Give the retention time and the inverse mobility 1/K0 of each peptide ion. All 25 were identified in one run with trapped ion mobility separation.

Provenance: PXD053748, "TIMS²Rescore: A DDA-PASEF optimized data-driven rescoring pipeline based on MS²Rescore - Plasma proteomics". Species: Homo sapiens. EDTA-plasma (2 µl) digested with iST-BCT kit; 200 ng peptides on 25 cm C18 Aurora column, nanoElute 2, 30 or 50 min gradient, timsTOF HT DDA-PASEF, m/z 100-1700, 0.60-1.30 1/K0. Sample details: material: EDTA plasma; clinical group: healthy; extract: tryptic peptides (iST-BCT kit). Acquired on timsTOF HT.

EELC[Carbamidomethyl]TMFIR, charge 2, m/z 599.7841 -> 1/K0 0.901, RT 27.3 min
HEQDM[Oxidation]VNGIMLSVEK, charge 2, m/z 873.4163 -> 1/K0 1.073, RT 22.8 min
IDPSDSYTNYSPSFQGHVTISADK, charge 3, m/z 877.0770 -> 1/K0 0.963, RT 24.1 min
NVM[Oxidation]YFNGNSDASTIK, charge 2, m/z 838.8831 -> 1/K0 1.028, RT 19.6 min
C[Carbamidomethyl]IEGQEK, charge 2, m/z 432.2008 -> 1/K0 0.749, RT 7.3 min
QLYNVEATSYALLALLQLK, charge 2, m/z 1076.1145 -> 1/K0 1.221, RT 33.8 min
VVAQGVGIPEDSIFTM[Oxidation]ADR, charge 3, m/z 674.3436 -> 1/K0 0.886, RT 28.9 min
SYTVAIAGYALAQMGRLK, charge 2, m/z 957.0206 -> 1/K0 1.269, RT 31.6 min
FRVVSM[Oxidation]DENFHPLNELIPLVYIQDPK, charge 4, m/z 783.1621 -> 1/K0 1.002, RT 32.1 min
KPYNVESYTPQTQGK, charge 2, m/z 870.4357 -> 1/K0 1.049, RT 15.5 min
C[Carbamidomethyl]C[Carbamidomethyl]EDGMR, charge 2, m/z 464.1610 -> 1/K0 0.781, RT 7.9 min
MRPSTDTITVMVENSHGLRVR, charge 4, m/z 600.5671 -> 1/K0 0.883, RT 24.0 min
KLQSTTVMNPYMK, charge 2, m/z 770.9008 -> 1/K0 1.017, RT 19.2 min
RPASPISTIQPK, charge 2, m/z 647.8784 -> 1/K0 0.956, RT 16.8 min
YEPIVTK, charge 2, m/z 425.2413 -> 1/K0 0.803, RT 15.5 min
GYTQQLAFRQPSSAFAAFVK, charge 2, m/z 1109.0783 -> 1/K0 1.264, RT 29.6 min
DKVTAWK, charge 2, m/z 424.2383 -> 1/K0 0.738, RT 12.2 min
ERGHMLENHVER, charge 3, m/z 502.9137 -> 1/K0 0.785, RT 9.4 min
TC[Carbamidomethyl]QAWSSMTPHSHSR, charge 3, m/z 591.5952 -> 1/K0 0.839, RT 14.5 min
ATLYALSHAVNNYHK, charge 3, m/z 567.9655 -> 1/K0 0.857, RT 20.1 min
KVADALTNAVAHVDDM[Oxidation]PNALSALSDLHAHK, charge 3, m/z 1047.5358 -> 1/K0 1.130, RT 28.1 min
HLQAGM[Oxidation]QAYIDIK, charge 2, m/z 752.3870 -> 1/K0 1.025, RT 19.4 min
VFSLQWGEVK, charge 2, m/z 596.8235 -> 1/K0 0.907, RT 28.9 min
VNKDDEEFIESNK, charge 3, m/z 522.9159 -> 1/K0 0.764, RT 14.9 min
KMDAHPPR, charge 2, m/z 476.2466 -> 1/K0 0.793, RT 7.8 min